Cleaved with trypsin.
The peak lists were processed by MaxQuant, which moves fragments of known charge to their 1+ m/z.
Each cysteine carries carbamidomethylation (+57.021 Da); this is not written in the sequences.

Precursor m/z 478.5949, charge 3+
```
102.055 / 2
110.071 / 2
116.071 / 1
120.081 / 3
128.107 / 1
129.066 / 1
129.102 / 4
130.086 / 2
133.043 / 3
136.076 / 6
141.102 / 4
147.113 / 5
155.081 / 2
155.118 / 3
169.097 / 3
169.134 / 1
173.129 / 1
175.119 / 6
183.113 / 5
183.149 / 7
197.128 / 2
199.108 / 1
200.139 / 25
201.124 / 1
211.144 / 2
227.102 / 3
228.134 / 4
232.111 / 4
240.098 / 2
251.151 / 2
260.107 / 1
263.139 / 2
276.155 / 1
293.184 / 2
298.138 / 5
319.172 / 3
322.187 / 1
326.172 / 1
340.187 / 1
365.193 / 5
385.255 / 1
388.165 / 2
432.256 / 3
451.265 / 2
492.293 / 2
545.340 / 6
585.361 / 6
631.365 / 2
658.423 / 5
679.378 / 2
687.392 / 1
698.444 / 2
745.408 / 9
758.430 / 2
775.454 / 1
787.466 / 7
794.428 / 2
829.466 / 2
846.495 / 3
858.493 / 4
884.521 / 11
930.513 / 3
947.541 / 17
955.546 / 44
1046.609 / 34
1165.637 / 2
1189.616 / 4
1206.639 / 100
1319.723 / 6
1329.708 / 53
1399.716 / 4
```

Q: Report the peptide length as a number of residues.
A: The peptide is 12 residues long.

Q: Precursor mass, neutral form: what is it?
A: 1432.763 Da, found by subtracting 1.00728 from the m/z and multiplying the difference by 3.

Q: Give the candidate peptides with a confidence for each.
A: NLCVTAAYRPIR
Reliability: almost certain, 99%

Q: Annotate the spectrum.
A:
175.119 y1
385.255 y3
775.454 y6
846.495 y7
947.541 y8
1046.609 y9
1206.639 y10
1319.723 y11
228.134 b2
388.165 b3
687.392 y5-17
758.430 y6-17
829.466 y7-17
930.513 y8-17
1189.616 y10-17
200.139 a2
173.129 int. VT-28
183.113 int. VT-18
183.149 int. PI-28
201.124 int. VT
211.144 int. PI
232.111 int. CV-28
260.107 int. CV
133.043 Imm-C(cam)
136.076 Imm-Y

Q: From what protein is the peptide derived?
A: Uncharacterized protein LOC104214449 isoform X1 (LOC104214449, A0A1U7VBQ2, Nicotiana sylvestris), residues 1099 to 1110 (not unique: other genes encoding it, 2).

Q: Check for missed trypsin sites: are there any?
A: The peptide contains none.

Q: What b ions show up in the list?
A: b2 and b3.

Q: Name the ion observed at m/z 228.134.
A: m/z 228.134 represents b2, namely the first 2 residues (NL), charge 1+.